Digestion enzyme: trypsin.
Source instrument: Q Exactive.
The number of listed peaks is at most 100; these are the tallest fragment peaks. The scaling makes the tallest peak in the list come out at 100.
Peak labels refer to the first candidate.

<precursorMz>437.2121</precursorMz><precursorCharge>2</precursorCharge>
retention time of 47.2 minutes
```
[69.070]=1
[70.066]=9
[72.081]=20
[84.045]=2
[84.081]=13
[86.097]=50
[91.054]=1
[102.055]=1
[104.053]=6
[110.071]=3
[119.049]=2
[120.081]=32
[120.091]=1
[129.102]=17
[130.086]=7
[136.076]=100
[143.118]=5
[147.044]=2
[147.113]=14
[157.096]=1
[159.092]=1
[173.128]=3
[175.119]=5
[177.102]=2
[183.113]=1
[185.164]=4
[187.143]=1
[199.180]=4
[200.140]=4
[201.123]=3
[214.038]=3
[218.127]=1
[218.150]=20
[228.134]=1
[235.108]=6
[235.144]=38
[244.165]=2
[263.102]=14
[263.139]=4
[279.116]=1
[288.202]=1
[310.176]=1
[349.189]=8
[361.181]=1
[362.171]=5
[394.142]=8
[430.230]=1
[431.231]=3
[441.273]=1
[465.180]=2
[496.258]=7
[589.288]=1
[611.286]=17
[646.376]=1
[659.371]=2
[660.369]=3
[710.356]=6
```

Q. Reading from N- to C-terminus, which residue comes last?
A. Lysine [K].

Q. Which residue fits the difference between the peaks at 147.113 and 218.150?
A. Delta = 71.037; match: alanine (A) (residue mass 71.037).

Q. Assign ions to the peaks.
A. 147.113 (y1) | 218.150 (y2) | 349.189 (y3) | 496.258 (y4) | 611.286 (y5) | 710.356 (y6) | 263.139 (b2) | 129.102 (y1-H2O) | 130.086 (y1-NH3) | 200.140 (y2-H2O) | 201.123 (y2-NH3) | 235.144 (a2) | 235.108 (int. DF-CO) | 263.102 (int. DF) | 279.116 (int. FM) | 362.171 (int. VDF) | 394.142 (int. DFM) | 465.180 (int. DFMA) | 72.081 (imm(V)) | 84.081 (imm(K-NH3)) | 104.053 (imm(M)) | 120.081 (imm(F)) | 136.076 (imm(Y))

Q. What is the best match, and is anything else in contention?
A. YVDFMAK
Assignment confidence: 99%

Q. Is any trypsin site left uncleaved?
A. No missed cleavages.

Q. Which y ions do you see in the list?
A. y1, y2, y3, y4, y5 and y6.